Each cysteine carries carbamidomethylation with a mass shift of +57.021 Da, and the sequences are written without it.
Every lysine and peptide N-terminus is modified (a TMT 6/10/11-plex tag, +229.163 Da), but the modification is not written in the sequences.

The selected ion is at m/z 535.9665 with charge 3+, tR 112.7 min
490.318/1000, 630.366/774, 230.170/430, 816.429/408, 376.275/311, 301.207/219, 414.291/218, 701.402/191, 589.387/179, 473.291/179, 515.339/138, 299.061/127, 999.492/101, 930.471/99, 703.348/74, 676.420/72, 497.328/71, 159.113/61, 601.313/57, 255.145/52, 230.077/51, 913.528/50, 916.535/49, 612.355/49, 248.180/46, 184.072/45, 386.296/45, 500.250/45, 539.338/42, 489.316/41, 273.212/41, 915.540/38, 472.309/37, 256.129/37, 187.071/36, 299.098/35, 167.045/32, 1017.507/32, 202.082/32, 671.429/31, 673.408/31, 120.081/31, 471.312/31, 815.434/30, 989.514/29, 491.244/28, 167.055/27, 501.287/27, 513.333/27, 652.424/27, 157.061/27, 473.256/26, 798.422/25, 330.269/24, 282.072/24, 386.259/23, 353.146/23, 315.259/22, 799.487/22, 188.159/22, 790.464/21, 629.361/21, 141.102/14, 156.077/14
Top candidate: ALTDADNSVNK
Est. probability: 99%
PTMs: only the fixed ones
Error: +0.1 ppm
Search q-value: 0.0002
Species: Homo sapiens
Measured neutral mass: 1604.878 Da
Order not shown by the fragments: none
Identified fragments:
376.275,y1
490.318,y2
589.387,y3
676.420,y4
790.464,y5
301.207,b1
414.291,b2
515.339,b3
630.366,b4
701.402,b5
816.429,b6
930.471,b7
1017.507,b8
472.309,y2-H2O
473.291,y2-NH3
497.328,b3-H2O
612.355,b4-H2O
798.422,b6-H2O
999.492,b8-H2O
273.212,a1
386.296,a2
673.408,a5
989.514,a8
184.072,int. NS-H2O
187.071,int. DA
202.082,int. NS
230.077,int. DN
230.170,intact tag

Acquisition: organism=Homo sapiens. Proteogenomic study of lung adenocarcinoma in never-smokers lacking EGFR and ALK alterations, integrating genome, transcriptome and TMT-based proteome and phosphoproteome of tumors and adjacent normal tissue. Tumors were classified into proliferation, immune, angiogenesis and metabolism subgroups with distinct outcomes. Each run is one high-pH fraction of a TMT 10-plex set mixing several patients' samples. Cryo-pulverized tissue lysed in 8 M urea, reduced, alkylated, LysC/trypsin digested, TMT 10-plex labelled, high-pH reversed-phase fractionated (24 fractions), nanoLC C18 50 cm, 180 min gradient, Q Exactive DDA HCD. Conditions of this sample: material: lung tissue; clinical group: never-smoker lung adenocarcinoma without EGFR or ALK alteration; extract: tryptic peptides, high-pH reversed-phase fraction, global proteome; fraction: 10. The peptides come from proteins digested with trypsin. Setup: Q Exactive, HCD.